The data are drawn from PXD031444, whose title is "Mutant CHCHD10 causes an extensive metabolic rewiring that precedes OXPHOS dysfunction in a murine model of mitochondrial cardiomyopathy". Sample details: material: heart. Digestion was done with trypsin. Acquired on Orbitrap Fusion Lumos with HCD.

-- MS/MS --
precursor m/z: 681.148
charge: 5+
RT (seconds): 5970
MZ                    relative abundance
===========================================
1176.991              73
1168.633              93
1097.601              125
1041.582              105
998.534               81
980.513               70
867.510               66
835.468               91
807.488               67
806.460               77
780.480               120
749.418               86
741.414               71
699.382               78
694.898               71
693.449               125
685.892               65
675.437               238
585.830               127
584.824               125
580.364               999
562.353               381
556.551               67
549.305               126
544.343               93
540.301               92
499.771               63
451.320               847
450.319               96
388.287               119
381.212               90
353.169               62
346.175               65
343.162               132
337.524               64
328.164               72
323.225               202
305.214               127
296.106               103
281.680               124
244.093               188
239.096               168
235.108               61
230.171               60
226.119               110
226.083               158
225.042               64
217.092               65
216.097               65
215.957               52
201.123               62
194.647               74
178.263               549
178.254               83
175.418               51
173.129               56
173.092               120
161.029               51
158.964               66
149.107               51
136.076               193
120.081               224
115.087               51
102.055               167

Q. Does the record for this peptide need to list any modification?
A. Yes, it bears a TMTpro tag on K2, carbamidomethylation on C4 and a TMTpro tag on K25.

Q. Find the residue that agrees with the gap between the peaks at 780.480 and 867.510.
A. Delta = 87.030; match: serine (S) (residue mass 87.032).

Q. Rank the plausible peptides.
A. EK(tmtpro)LC(cam)YVALDFENEMATAASSSSLEK(tmtpro), 99%

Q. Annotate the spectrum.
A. a1 102.055, immonium F 120.081, immonium Y 136.076, internal AT 173.092, internal SL-CO 173.129, internal SL 201.123, internal EN-CO 216.097, internal EN-H2O 226.083, internal EN 244.093, b2++ 281.680, cleaved tag 305.214, y1 451.320, b5++ 499.771, b6-H2O++ 540.301, b2-H2O 544.343, b6++ 549.305, b2 562.353, y2 580.364, b7++ 584.824, b3 675.437, y3 693.449, y4 780.480, b4 835.468, y5 867.510, b5-H2O 980.513, b5 998.534, y7 1041.582, b6 1097.601, b7 1168.633

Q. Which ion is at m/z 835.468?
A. The peak at m/z 835.468 is the ion b4, which here means the first 4 residues (EKLC), charge 1+.

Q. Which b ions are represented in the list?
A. b2, b3, b4, b5, b6 and b7.

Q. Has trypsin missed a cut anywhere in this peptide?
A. 1: after K2.

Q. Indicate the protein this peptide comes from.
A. Actin, alpha skeletal muscle (Acta1, P68134), residues 216 to 240; it is shared, with other genes numbering 4.